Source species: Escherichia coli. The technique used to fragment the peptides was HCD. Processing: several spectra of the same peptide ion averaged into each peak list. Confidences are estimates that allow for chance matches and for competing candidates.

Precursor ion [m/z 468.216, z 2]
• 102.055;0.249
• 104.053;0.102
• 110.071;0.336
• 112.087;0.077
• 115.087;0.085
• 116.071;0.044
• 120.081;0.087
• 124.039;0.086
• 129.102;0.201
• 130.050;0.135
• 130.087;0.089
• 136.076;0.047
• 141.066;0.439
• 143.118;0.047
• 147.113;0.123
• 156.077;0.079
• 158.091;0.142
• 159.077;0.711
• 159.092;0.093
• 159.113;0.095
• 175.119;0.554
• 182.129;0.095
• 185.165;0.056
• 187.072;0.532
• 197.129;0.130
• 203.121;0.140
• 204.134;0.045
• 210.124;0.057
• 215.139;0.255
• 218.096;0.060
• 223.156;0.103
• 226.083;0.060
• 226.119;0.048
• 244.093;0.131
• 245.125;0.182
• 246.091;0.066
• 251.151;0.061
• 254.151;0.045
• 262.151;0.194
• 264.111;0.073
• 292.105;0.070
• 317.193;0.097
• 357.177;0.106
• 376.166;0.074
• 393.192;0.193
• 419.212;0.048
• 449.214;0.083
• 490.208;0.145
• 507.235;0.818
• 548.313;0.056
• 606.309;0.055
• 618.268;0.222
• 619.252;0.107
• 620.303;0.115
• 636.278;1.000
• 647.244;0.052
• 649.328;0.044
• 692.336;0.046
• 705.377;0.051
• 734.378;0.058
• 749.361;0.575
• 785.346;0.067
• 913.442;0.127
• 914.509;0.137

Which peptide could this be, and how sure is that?
1. GELENMSR [0.99]

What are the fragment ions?
y5 (636.278) | y4 (507.235) | a2 (159.077) | y6 (749.361) | y1 (175.119) | b2 (187.072) | immonium E (102.055) | y5-H2O (618.268) | y2 (262.151) | y3 (393.192) | y2-NH3 (245.125) | y4-NH3 (490.208) | y1-NH3 (158.091) | int(EN) (244.093) | y5-NH3 (619.252) | int(LEN) (357.177) | immonium M (104.053) | immonium R-NH3 (112.087) | y3-NH3 (376.166) | int(NM) (246.091) | int(EN-H2O) (226.083) | int(NM-CO) (218.096)